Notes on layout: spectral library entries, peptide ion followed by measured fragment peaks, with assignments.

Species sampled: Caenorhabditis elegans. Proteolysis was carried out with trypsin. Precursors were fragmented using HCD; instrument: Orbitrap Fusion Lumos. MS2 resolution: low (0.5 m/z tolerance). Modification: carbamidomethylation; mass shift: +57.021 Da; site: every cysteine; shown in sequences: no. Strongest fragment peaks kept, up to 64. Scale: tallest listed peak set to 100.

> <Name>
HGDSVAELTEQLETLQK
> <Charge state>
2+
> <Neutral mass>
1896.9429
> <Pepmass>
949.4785
# m/e  Rel. Int.  label
257.11  6  y2-H2O
258.07  6
275.17  9  y2
282.38  6
310.14  7  b3
388.28  9  y3
410.34  11
478.41  20  b5-H2O
489.24  9  y4
496.29  15  b5
520.11  7
540.29  7
567.20  10  b6
585.83  7
601.18  7
640.89  15  b12++
668.88  10
696.30  11  b7
753.35  17
764.96  11
792.38  9
806.41  6
807.40  7
809.45  13  b8
852.50  7  y15++
862.97  9
892.23  8
907.44  7
910.35  13  b9
911.05  6
919.77  11
928.45  15
931.36  16
932.39  12
935.89  7
940.71  100  parent-H2O++
953.69  9
958.05  10
998.66  8
1000.15  23
1008.61  7
1024.11  6
1033.24  9
1043.86  7
1046.80  11
1050.68  6
1053.11  7
1055.83  8
1067.05  8
1073.18  11
1085.76  6
1089.65  12  y9
1116.77  7
1126.58  6
1132.29  12
1151.37  7
1167.70  12  b11
1169.85  7
1177.88  8
1185.51  6  y10-NH3
1202.44  10  y10
1207.65  7
1264.58  6
1280.58  7  b12
Conf.: very strong, 99%

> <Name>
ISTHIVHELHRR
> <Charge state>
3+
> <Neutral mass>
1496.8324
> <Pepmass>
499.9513
# m/e  Rel. Int.  label
201.08  5  b2
239.12  4
260.06  7
291.36  13  y4++
331.30  4  y2
338.23  5
393.10  4
399.72  44  y9+++
413.10  11
424.59  9  y6++
427.52  17
433.44  42  y10+++
439.18  5  b4
443.16  4
450.76  14
456.45  11
460.09  4
462.49  50  y11+++
465.75  6
468.03  4
472.01  5
473.74  18  y7++
474.40  8
478.37  5
482.54  7
488.46  8
489.25  4
491.19  6
491.95  8
494.31  18  parent-H2O+++
495.78  5
520.73  8
522.00  6
530.57  50  y8++
546.93  4
550.31  7
552.32  6  b5
563.76  17
570.80  4
573.51  3
577.58  5
580.31  5
586.26  5
587.36  4
590.29  6
590.95  4
599.06  39  y9++
611.30  4
620.44  34
622.66  4
629.03  9
640.65  5
641.34  4
649.62  61  y10++
654.57  11
655.90  12
662.62  5
666.82  4
671.20  7
675.69  19
684.27  19
692.51  11
693.18  100  y11++
697.99  4
Conf.: very strong, 99%

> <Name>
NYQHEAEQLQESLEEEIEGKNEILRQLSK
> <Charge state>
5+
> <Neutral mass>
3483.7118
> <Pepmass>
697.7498
# m/e  Rel. Int.  label
242.12  8
250.10  9  a2
258.21  7
372.36  3
428.26  4
429.55  4
436.87  10  b7++
445.42  11
491.82  4
492.63  4
500.92  28  b8++
510.17  4
526.40  3
534.90  5
548.58  4
557.57  7
589.60  16
594.11  5
596.33  6
633.28  11
639.40  19  y16+++
643.54  10  y11++
649.77  6
677.19  17
700.03  3
705.98  37  y18+++
708.12  15  y12++
736.94  3
743.12  47  b6
743.83  5
744.46  4  y6
749.06  46  y19+++
764.80  12  y13++
779.80  13
785.18  5
786.00  100  b13++
791.76  22  y20+++
794.45  4
798.59  4
817.85  7
820.82  4
829.33  32  y14++ or y21+++
837.52  5
842.08  7
860.47  5
866.11  7
872.38  14  b7
873.31  5  b7 M+1
885.18  5
893.52  18  y15++
894.30  13
949.33  10
958.43  35  y16++
983.35  4  b8-NH3
1000.41  24  b8
1001.46  11  b8 M+1
1014.87  11  y17++
1049.76  4
1058.05  12  y18++
1058.89  13
1113.57  10  b9
1114.70  7  b9 M+1
1123.10  22
1178.40  6
Conf.: very strong, 99%

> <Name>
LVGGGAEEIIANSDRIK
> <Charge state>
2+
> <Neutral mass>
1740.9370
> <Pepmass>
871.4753
# m/e  Rel. Int.  label
213.19  17  b2
518.71  15
542.93  19
567.53  26
583.01  20
591.79  20
604.68  17
614.49  24
618.34  23  y5
627.67  17
630.27  15
645.21  17
666.12  25
669.35  21
672.13  21
695.30  15  b8-H2O
713.28  19  b8
714.41  27  y6-H2O
728.50  16
731.43  18
732.34  25  y6
741.46  17
747.50  15
756.93  17
762.99  16
765.83  92  y15++
789.20  16
791.28  16
792.40  23
793.69  18
803.28  31  y7
804.46  61
805.62  17
813.54  21
815.26  18
820.59  16
826.20  17
827.39  21
854.28  17
861.51  20
863.42  29
866.26  100
867.65  16
883.73  15
892.08  19
908.76  15
916.53  23  y8
917.42  39
919.23  17
922.71  39
933.22  16
1021.31  17
1023.54  24
1030.64  31
1060.76  24
1062.53  25
1071.49  46
1079.86  15
1133.49  22
1158.75  21  y10
1159.59  21
1175.86  15
1248.40  24
1288.79  16
Conf.: very strong, 99%

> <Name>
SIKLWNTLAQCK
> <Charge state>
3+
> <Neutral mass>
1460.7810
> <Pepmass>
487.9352
# m/e  Rel. Int.  label
201.03  15
242.14  30
251.10  11
301.04  7
304.27  8
307.19  48  y2
327.29  26
341.08  9
342.32  6
347.41  10
355.24  14
358.04  7
368.03  7
371.84  7  b6++
375.21  11
399.40  9
413.28  7  b7-H2O++
417.12  16
418.16  19  y3-NH3 or y7++
424.35  8  b4-H2O
428.32  10
435.25  19  y3
440.49  8
442.29  13  b4
443.29  7
456.14  21
470.35  12
481.95  14  parent-H2O+++
482.77  8
498.66  7
504.23  8
506.26  100  y4
507.34  16  y4 M+1
516.46  7
525.37  9
541.02  8
542.38  10
552.23  9
554.45  7
558.40  9
560.64  10
568.57  8
582.33  7
588.17  13
594.13  19
597.54  7
600.34  7
602.45  10
619.32  37  y5
620.35  9  y5 M+1
622.58  27
625.43  7
626.39  14
628.30  9  b5
631.66  17  y10++
643.42  10
645.46  6
720.39  12  y6
742.52  9  b6
773.98  7
817.39  8  y7-NH3
825.45  12  b7-H2O
826.33  8  b7-H2O M+1
843.55  10  b7
Conf.: very strong, 99%